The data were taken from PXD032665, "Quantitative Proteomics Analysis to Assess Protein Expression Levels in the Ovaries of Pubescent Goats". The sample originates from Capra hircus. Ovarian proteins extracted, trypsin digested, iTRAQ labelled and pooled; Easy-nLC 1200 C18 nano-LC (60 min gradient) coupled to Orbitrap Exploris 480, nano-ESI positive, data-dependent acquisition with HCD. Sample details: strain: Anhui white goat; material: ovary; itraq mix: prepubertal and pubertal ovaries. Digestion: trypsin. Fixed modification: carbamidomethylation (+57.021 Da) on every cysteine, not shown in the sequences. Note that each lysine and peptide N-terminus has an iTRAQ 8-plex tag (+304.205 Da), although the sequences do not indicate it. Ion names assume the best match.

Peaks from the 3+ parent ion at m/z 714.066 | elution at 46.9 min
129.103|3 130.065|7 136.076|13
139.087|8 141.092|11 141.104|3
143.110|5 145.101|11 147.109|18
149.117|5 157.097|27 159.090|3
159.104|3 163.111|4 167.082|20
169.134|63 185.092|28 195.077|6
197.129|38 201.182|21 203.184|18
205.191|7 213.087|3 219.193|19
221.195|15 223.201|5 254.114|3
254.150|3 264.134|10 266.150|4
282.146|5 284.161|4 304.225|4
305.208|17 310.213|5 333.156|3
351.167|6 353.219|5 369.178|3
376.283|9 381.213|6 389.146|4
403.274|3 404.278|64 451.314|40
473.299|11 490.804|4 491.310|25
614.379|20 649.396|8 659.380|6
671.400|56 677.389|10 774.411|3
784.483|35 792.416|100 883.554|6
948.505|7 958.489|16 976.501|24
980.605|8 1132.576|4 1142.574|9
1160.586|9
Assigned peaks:
451.314 y1+ +K
614.379 y2+ +Y
671.400 y3+ +G
784.483 y4+ +L
883.554 y5+ +V
980.605 y6+ +P
490.804 y6++
404.278 b1+ +V
491.310 b2+ +S
677.389 b3+ +W
792.416 b4+ +D
976.501 b6+ +PS
1160.586 b8+ +PS
473.299 b2-H2O+
659.380 b3-H2O+
774.411 b4-H2O+
958.489 b6-H2O+
1142.574 b8-H2O+
376.283 a1+
649.396 a3+
948.505 a6+
157.097 internal-PS-CO
167.082 internal-PS-H2O
169.134 internal-PV-CO
185.092 internal-PS
197.129 internal-PV
213.087 internal-DP
264.134 internal-PSP-H2O
266.150 internal-SPV-H2O
282.146 internal-PSP
284.161 internal-SPV
310.213 internal-PVL
369.178 internal-PSPS
381.213 internal-PSPV
389.146 internal-SWD
136.076 imm. Y
159.090 imm. W
Ranked matches:
1. VSWDPSPSPVLGYK 0.99
Modifications: only the fixed ones | Formula: C86[13C]14H154N22[15N]2O27 | Calculated mass: 2139.1826 Da | Intensity explained: 77% | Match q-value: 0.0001 | Neutral mass: 2139.176 Da | Order not shown by the fragments: P5-S6, P7-S8